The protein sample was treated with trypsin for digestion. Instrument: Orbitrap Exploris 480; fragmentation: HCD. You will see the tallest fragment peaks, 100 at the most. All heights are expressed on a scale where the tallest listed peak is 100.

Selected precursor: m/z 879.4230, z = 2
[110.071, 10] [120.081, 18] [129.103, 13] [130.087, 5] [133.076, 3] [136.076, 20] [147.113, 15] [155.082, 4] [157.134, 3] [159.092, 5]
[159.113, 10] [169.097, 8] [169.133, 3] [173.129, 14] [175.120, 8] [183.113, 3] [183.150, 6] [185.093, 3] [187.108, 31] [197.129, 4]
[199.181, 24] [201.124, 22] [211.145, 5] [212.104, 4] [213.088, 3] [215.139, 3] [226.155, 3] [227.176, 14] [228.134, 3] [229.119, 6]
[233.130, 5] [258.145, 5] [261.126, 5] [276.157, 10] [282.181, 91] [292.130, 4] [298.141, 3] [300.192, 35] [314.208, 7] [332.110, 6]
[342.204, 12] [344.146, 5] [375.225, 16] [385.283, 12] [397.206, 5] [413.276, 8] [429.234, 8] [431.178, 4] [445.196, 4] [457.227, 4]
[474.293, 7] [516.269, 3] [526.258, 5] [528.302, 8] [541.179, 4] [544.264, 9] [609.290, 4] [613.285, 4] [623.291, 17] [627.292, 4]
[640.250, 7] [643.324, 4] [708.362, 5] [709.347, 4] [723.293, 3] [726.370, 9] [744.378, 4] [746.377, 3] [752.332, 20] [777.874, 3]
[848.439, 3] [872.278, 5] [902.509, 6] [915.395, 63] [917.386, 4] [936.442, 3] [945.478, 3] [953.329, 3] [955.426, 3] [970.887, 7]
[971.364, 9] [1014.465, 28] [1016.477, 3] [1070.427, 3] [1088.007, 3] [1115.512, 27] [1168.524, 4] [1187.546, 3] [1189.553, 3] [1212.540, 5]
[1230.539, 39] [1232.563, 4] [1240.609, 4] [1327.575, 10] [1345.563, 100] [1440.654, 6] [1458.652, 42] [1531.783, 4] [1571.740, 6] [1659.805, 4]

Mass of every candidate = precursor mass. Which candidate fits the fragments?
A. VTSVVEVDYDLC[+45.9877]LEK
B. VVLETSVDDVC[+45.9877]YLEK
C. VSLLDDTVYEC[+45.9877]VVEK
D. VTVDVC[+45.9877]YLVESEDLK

Which one? C, VSLLDDTVYEC[+45.9877]VVEK.

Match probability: 99%
Fragment annotation: 1345.563 -> y11, 282.181 -> b3-H2O, 915.395 -> y7, 1458.652 -> y12, 1230.539 -> y10, 300.192 -> b3, 187.108 -> b2, 1014.465 -> y8, 1115.512 -> y9, 199.181 -> int LL-CO, 201.124 -> int SL, 136.076 -> imm Y, 752.332 -> y6, 623.291 -> y5, 375.225 -> y3, 147.113 -> y1, 173.129 -> int SL-CO, 227.176 -> int LL, 129.103 -> y1-H2O, 342.204 -> int LLD, 385.283 -> a4, 159.113 -> a2, 276.157 -> y2, 726.370 -> b7-H2O, 169.097 -> b2-H2O, 429.234 -> int SLLD, 528.302 -> b5, 413.276 -> b4, 474.293 -> y4, 314.208 -> int SLL, 1571.740 -> y13, 229.119 -> int LD, 332.110 -> int DDT, 258.145 -> y2-H2O, 344.146 -> int LDD, 130.087 -> y1-NH3, 541.179 -> int VYEC[+45.9877], 643.324 -> b6, 431.178 -> int DDTV, 457.227 -> int LLDD, 744.378 -> b7, 445.196 -> int LDDT, 183.113 -> int SL-H2O